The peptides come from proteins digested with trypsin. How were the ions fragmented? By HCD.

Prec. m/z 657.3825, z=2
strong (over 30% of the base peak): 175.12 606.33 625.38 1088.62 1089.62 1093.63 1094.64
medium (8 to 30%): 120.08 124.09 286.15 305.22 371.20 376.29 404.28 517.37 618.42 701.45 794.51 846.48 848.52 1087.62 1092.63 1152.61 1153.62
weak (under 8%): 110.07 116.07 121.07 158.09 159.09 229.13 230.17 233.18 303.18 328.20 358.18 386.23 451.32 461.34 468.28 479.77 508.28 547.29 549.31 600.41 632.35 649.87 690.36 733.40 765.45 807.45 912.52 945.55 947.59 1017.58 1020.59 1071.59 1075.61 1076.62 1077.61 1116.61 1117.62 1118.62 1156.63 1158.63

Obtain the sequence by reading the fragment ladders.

Since the precursor at m/z 657.3825 has charge 2+, its neutral mass is 1312.750 Da.

From a start of water plus a proton (19.018), the y ions read from the C-terminal end:
y1 175.12: +156.10 = R
y2 303.18: +128.06 = Q
y4 549.31: +246.13 = a gap consistent with F + V
What remains between the final y ion and the whole peptide (MH+)? 764.45 = a gap, left open

Stepping through the b ions from the N-terminus, beginning from a proton (1.007):
b1 404.28: +403.27 = V with the terminal +304.21
b2 517.37: +113.09 = L/I
b3 618.42: +101.05 = T
b4 765.45: +147.03 = M(+15.99)
b5 912.52: +147.07 = F
Gap between the last b ion and the whole peptide (MH+, less water): 383.23 = a gap, left open

From b 912.52, y 303.18 and the neutral mass: 99.07 = V

Spectrum assigned to (+304.21)-VITM(+15.99)FVQR (calc. 1312.750 Da). These steps cannot tell L from I.

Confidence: 99%
Annotated peaks:
- immonium F, 120.08
- y1-NH3, 158.09
- y1, 175.12
- y2-NH3, 286.15
- y2, 303.18
- tag ion, 305.22
- a1, 376.29
- b1, 404.28
- b2, 517.37
- y4, 549.31
- b3-H2O, 600.41
- b3, 618.42
- parent-CH4SO²⁺, 625.38
- y5-CH4SO, 632.35
- b4-CH4SO, 701.45
- y6-CH4SO, 733.40
- b4, 765.45
- y7-CH4SO, 846.48
- b5-CH4SO, 848.52
- b5, 912.52
- b6-CH4SO, 947.59